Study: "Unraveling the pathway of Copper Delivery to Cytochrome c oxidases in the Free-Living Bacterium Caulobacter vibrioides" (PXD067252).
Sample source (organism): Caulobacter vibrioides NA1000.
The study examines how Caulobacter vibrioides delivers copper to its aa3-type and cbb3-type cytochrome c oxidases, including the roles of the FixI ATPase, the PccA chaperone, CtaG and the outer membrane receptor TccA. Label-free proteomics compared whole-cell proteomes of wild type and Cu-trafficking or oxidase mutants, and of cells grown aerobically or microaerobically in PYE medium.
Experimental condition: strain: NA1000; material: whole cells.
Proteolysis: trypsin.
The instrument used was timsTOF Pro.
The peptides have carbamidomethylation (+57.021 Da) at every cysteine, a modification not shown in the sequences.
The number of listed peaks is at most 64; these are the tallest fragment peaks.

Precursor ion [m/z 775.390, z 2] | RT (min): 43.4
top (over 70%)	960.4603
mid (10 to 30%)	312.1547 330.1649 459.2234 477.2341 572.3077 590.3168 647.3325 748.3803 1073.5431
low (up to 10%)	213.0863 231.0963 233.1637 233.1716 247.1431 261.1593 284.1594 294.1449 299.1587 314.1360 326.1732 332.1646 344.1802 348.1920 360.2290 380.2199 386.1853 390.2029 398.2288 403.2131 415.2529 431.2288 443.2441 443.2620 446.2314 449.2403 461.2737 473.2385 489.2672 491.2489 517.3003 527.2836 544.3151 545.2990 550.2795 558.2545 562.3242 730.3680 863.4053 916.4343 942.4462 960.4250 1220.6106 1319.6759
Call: ETVFLPDTPFPMR [confident]
Chemical formula: C72H108N16O20S; Calculated monoisotopic mass: 1548.7647 Da; Intensity explained: 87%; Cleavages seen: 9 of 12; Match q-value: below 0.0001; Taxon: Caulobacter vibrioides; Neutral mass: 1548.765 Da
Peak identities: b2-H2O at 213.0863 | b2 at 231.0963 | internal-FL-CO at 233.1637 | internal-VF at 247.1431 | internal-FL at 261.1593 | b3-H2O at 312.1547 | internal-PDT at 314.1360 | internal-LPD at 326.1732 | b3 at 330.1649 | internal-TVF at 348.1920 | internal-VFL at 360.2290 | y3-NH3 at 386.1853 | y3 at 403.2131 | a4 at 449.2403 | b4-H2O at 459.2234 | internal-TVFL at 461.2737 | internal-FLPD at 473.2385 | b4 at 477.2341 | y4 at 550.2795 | internal-PDTPF at 558.2545 | a5 at 562.3242 | b5-H2O at 572.3077 | b5 at 590.3168 | y5 at 647.3325 | y6-H2O at 730.3680 | y6 at 748.3803 | y7 at 863.4053 | y8-H2O at 942.4462 | y8 at 960.4603 | y9 at 1073.5431 | y10 at 1220.6106 | y11 at 1319.6759